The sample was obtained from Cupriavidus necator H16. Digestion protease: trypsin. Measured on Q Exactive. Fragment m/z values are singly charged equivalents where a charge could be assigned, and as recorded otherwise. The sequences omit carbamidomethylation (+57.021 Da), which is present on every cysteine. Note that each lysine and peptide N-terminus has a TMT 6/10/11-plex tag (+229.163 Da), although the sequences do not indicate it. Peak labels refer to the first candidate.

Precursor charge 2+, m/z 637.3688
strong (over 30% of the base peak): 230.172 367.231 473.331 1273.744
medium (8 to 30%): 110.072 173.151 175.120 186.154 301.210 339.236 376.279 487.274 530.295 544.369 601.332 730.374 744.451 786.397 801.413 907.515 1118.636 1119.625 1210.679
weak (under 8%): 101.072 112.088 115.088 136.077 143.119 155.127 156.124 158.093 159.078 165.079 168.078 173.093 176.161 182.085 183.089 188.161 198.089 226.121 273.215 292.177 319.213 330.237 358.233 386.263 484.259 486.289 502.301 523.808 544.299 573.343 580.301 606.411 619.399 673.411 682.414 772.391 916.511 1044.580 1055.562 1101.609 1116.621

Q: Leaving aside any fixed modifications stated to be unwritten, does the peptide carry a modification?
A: None to report.

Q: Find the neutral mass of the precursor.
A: 1272.723 Da, from (m/z − 1.00728) × 2.

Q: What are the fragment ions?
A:
376.28: y1+
473.33: y2+
544.37: y3+
673.41: y4+
744.45: y5+
907.52: y6+
367.23: b1+
530.30: b2+
601.33: b3+
730.37: b4+
801.41: b5+
339.24: a1+
502.30: a2+
573.34: a3+
1273.74: precursor+
110.07: imm H
136.08: imm Y
230.17: tag ion

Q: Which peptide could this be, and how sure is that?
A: HYAEAPK
Posterior probability: 99%

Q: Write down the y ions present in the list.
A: y1, y2, y3, y4, y5 and y6.

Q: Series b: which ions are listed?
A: b1, b2, b3, b4 and b5.

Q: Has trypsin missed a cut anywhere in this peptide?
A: None were missed.